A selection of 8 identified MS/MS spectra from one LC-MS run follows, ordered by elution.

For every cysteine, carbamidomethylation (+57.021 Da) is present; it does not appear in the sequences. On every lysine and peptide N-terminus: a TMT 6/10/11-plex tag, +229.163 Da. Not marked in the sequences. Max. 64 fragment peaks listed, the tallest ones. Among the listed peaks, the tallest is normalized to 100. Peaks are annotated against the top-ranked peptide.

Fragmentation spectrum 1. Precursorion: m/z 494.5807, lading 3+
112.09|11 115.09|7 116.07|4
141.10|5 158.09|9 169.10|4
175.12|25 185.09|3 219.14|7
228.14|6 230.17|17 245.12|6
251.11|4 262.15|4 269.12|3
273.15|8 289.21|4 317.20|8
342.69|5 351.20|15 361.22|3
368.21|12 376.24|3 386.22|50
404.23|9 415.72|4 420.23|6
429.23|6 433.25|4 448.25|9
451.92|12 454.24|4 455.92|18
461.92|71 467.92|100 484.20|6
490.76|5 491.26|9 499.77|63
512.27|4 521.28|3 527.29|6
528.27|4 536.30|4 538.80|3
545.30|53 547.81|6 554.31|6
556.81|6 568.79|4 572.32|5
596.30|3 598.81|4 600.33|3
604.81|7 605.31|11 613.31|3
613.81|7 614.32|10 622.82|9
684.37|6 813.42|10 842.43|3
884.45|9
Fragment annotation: 112.09 immonium R-NH3, 141.10 int PA-CO, 158.09 y1-NH3, 169.10 int PA, 175.12 y1, 185.09 int PS, 230.17 whole tag, 245.12 y2-NH3, 262.15 y2, 273.15 y5^2, 289.21 a1, 317.20 b1, 342.69 y6-NH3^2, 351.20 y6^2, 361.22 y3, 386.22 b2-H3PO4, 415.72 y7^2, 420.23 b6-H3PO4^2, 448.25 y4, 454.24 int PAER, 461.92 precursor-H3PO4^3, 484.20 b2, 490.76 y9-H2O^2, 491.26 y9-NH3^2, 499.77 y9^2, 512.27 b8-H3PO4^2, 527.29 y5-H2O, 528.27 y5-NH3, 545.30 y5, 554.31 b4-H3PO4, 684.37 y6-NH3, 813.42 y7-NH3, 884.45 y8-NH3
Putative peptide: SS(+79.97)PAERPSVSR (confident)
Chemical formula: C55[13C]4H102N18[15N]O23P | Intensity explained: 61% | Organism: Chlamydomonas reinhardtii | Order not fixed by the main ion series: P3-A4

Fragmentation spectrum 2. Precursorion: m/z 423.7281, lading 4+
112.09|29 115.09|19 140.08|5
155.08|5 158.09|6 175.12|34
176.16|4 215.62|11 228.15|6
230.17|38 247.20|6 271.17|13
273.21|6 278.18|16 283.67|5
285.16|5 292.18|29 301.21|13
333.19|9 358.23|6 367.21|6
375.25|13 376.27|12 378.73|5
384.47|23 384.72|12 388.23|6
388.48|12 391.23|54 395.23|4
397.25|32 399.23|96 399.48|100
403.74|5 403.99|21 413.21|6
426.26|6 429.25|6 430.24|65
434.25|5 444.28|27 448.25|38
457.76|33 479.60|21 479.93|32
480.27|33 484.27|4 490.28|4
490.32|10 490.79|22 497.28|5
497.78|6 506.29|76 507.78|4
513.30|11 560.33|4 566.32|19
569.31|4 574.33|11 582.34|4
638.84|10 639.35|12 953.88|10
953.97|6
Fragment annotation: 112.09 immonium R-NH3, 158.09 y1-NH3, 175.12 y1, 215.62 y4^2, 230.17 whole tag, 273.21 a1, 285.16 y5-NH3^2, 292.18 b4-H3PO4^2, 301.21 b1, 333.19 y3, 358.23 b2, 378.73 y7^2, 399.23 precursor-H3PO4^4, 399.48 precursor-H3PO4^4 isotope, 413.21 y4-NH3, 429.25 y8^2, 430.24 y4, 448.25 b8-H3PO4^2, 457.76 y9^2, 497.28 y10-H2O^2, 497.78 y10-NH3^2, 506.29 y10^2, 569.31 y5-NH3
Putative peptide: AGS(+79.97)RPGTGLRPTGR (confident)
Chemical formula: C64[13C]4H120N24[15N]O23P | Intensity explained: 54% | Organism: Chlamydomonas reinhardtii | Peptide ends: one end was not made by the enzyme | Order not fixed by the main ion series: S3-R4, G8-R10, T12-G13

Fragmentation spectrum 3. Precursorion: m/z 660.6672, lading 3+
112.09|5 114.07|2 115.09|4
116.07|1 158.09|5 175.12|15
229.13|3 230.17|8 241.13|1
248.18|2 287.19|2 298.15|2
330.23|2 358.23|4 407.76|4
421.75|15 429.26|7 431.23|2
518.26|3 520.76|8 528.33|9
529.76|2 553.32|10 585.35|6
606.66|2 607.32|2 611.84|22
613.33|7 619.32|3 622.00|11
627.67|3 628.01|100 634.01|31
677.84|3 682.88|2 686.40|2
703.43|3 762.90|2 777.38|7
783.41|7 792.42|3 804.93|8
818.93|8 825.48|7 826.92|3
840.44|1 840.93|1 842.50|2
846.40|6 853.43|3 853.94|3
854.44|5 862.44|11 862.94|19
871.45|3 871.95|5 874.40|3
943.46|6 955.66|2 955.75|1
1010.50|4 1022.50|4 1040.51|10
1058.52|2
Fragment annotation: 112.09 immonium R-NH3, 158.09 y1-NH3, 175.12 y1, 229.13 y2-NH3, 230.17 whole tag, 287.19 b1, 330.23 a2, 358.23 b2, 421.75 b7^2, 429.26 b3, 431.23 y5, 518.26 y6, 520.76 y12-H3PO4^2, 528.33 b4, 553.32 b10-H3PO4^2, 585.35 b5, 619.32 y7, 628.01 precursor-H3PO4^3, 677.84 y15-H3PO4^2, 682.88 b13-H3PO4^2, 686.40 b6, 762.90 y17-H3PO4^2, 777.38 y9, 783.41 b16-H3PO4^2, 818.93 b17-H3PO4^2, 825.48 b7-NH3, 842.50 b7, 846.40 y10-H3PO4, 943.46 y11-H3PO4, 1040.51 y12-H3PO4
Putative peptide: GAAVGTRPPS(+79.97)GTTSGGAAR (confident)
Chemical formula: C75[13C]4H136N26[15N]O30P | Intensity explained: 60% | Organism: Chlamydomonas reinhardtii | Order not fixed by the main ion series: P8-S10, G11-T12, G15-A18

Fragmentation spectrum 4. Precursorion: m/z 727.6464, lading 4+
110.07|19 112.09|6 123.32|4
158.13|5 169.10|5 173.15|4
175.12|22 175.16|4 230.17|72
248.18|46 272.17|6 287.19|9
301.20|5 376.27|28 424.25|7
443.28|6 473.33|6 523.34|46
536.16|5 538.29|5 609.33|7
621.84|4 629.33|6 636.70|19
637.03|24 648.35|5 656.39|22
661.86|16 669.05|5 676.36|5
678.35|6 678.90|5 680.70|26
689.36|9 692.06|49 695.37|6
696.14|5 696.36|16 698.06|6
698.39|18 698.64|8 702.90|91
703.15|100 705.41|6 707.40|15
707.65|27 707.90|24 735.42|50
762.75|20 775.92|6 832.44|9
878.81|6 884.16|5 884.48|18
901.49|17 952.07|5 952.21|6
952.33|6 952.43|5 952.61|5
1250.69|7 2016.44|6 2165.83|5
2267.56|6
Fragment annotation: 110.07 immonium H, 230.17 whole tag, 287.19 b1, 376.27 y1, 424.25 b2, 523.34 y2, 538.29 b3, 609.33 b4, 636.70 b12^3, 637.03 b12^3 isotope, 661.86 b9^2, 669.05 b13^3, 678.35 b5-H2O, 696.36 b5, 702.90 precursor-H3PO4^4, 703.15 precursor-H3PO4^4 isotope, 735.42 y4, 775.92 b11^2, 901.49 y6-H3PO4
Putative peptide: GHNASPGKDEVKPS(+79.97)PDFK isolated at M+1 (confident)
Chemical formula: C115[13C]16H209N28[15N]4O39P | Intensity explained: 53% | Order not fixed by the main ion series: P6-D9, E10-V11, P15-D16

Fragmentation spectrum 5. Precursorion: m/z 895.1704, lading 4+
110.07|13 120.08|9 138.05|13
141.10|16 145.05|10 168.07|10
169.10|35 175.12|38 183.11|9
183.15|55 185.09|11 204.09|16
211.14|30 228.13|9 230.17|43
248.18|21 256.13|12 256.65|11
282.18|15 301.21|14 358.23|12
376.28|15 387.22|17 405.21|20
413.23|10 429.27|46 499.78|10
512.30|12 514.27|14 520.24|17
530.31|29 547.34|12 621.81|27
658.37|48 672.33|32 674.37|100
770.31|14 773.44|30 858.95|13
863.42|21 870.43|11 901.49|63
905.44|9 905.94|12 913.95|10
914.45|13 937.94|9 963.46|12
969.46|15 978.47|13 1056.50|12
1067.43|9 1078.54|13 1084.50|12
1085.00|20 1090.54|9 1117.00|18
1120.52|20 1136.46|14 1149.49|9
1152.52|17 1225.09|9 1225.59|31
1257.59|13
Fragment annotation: 175.12 y1, 230.17 whole tag, 256.13 int SPA, 405.21 y3, 520.24 y4, 621.81 y11^2, 672.33 b4-H3PO4, 770.31 b4, 863.42 y16^2, 870.43 precursor-H3PO4^4, 905.44 y17-NH3^2, 905.94 y17-NH3^2 isotope, 913.95 y17^2, 914.45 y17^2 isotope, 969.46 b7-H3PO4, 978.47 y18^2, 1056.50 b8-H3PO4, 1136.46 b8-H2O, 1225.59 y11-NH3
Putative peptide: MQS(+79.97)NPAESPAVSIETPASLDSAPRPVDDTER isolated at M+1 (fairly confident)
Chemical formula: C143[13C]4H240N40[15N]O58PS | Intensity explained: 29% | Organism: Chlamydomonas reinhardtii | Order not fixed by the main ion series: M1-N4, P5-I13, P16-D20, S21-D27, T29-E30

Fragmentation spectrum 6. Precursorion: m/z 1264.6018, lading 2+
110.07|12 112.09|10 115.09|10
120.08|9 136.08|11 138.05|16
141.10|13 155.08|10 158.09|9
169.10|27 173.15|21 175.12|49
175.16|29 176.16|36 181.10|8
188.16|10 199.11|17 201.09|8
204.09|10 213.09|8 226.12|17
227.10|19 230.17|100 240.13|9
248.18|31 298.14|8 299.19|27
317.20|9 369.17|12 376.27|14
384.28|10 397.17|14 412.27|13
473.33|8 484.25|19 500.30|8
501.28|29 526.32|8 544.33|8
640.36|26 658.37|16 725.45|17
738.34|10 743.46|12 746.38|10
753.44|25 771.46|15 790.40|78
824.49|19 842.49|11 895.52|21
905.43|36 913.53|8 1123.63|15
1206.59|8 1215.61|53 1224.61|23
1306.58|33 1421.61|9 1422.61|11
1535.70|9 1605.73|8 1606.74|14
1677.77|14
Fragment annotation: 112.09 immonium R-NH3, 158.09 y1-NH3, 175.12 y1, 230.17 whole tag, 369.17 a1, 397.17 b1, 412.27 b2-H3PO4, 484.25 y4-NH3, 501.28 y4, 526.32 b3-H3PO4, 640.36 b4-H3PO4, 738.34 b4, 753.44 b5-H3PO4, 790.40 y7, 824.49 b6-H3PO4, 895.52 b7-H3PO4, 905.43 y8, 1123.63 b9-H3PO4, 1306.58 y13, 1421.61 y14, 1422.61 y14 isotope, 1605.73 y16, 1606.74 y16 isotope
Putative peptide: S(+79.97)LNNLAALDTGGADDSTTPTQR isolated at M+1 (confident)
Chemical formula: C97[13C]4H169N29[15N]O43P | Intensity explained: 48% | Organism: Chlamydomonas reinhardtii | Order not fixed by the main ion series: L2-N4, L5-A6, A7-L8, T10-D14, S16-T18, P19-Q21

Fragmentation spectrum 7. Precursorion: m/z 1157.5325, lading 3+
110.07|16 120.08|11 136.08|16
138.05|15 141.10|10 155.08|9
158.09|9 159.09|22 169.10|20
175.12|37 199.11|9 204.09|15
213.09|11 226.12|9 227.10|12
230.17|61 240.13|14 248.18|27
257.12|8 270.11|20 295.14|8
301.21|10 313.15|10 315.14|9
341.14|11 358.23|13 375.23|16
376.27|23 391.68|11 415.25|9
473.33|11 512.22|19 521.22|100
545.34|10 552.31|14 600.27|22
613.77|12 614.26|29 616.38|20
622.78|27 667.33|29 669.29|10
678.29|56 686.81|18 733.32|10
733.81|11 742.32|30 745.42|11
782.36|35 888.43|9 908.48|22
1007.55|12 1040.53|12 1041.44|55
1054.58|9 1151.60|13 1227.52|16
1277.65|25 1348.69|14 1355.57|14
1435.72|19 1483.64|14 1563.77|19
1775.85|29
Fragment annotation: 110.07 immonium H, 136.08 immonium Y, 158.09 y1-NH3, 159.09 immonium W, 175.12 y1, 213.09 int PD, 230.17 whole tag, 257.12 int QQ, 270.11 int PDG, 315.14 int WQ, 341.14 int PDGA, 358.23 b2, 375.23 y3, 391.68 b6^2, 415.25 b3, 512.22 b9-H2O^2, 521.22 b9^2, 545.34 y5, 552.31 b4, 614.26 b10^2, 616.38 y6, 667.33 b5, 669.29 b11-H2O^2, 678.29 b11^2, 733.32 b12-H2O^2, 733.81 b12-NH3^2, 742.32 b12^2, 745.42 y7, 782.36 b6, 888.43 y19-H3PO4^2, 908.48 y8, 1007.55 y9, 1041.44 b9, 1151.60 y11, 1227.52 b10, 1277.65 y13-H3PO4, 1348.69 y14-H3PO4, 1355.57 b11, 1435.72 y15-H3PO4, 1483.64 b12, 1563.77 y17-H3PO4, 1775.85 y19-H3PO4
Putative peptide: GAGHDDGSDWQQLPDGASAGS(+79.97)GSVYEAAVSLR isolated at M+1 (fairly confident)
Chemical formula: C140[13C]4H219N41[15N]O56P | Intensity explained: 74% | Organism: Chlamydomonas reinhardtii | Order not fixed by the main ion series: G1-A2, G7-D9, L13-S21, G22-S23, A28-V29, S30-L31

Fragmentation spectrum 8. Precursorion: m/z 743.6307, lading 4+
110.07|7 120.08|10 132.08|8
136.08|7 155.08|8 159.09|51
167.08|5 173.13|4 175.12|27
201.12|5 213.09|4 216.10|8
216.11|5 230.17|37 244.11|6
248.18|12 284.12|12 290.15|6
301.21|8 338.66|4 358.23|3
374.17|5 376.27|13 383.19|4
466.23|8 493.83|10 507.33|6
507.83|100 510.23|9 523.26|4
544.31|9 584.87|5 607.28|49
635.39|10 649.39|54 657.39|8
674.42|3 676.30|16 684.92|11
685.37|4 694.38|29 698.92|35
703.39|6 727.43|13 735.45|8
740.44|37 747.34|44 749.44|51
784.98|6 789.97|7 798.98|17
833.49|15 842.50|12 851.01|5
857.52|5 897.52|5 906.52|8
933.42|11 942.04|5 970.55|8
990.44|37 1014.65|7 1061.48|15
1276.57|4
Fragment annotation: 136.08 immonium Y, 155.08 int PG, 159.09 immonium W, 173.13 int VT-CO, 175.12 y1, 201.12 int VT, 216.10 int SQ, 216.11 int GW-CO, 230.17 whole tag, 244.11 int GW, 284.12 int PGE, 290.15 y2, 301.21 b1, 338.66 y6-H3PO4^2, 358.23 b2, 374.17 y7-H3PO4^2, 383.19 int PGEV, 507.83 b5^2, 510.23 y4, 544.31 b3, 584.87 b7^2, 607.28 y5, 649.39 b8^2, 657.39 b4, 676.30 y6-H3PO4, 698.92 b9^2, 740.44 b10-H2O^2, 747.34 y7-H3PO4, 749.44 b10^2, 789.97 b11-H2O^2, 798.98 b11^2, 833.49 b12-H2O^2, 842.50 b12^2, 897.52 b13-H2O^2, 906.52 b13^2, 933.42 y8-H3PO4, 942.04 b14^2, 970.55 b15^2, 990.44 y9-H3PO4, 1014.65 b5, 1061.48 y10-H3PO4, 1276.57 y12-H3PO4
Putative peptide: AGWLKPGEVTVSQAGWAS(+79.97)PGYDR isolated at M+1 (confident)
Chemical formula: C126[13C]8H203N32[15N]2O40P | Intensity explained: 80% | Organism: Chlamydomonas reinhardtii | Order not fixed by the main ion series: P6-G7, W16-S18, G20-Y21

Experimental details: Sample: Chlamydomonas reinhardtii. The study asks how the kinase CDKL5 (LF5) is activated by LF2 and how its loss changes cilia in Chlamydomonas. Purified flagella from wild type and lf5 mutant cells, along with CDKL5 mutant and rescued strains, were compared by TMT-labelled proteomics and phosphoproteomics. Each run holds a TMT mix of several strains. Digestion enzyme: trypsin. The peptide ions were fragmented by HCD.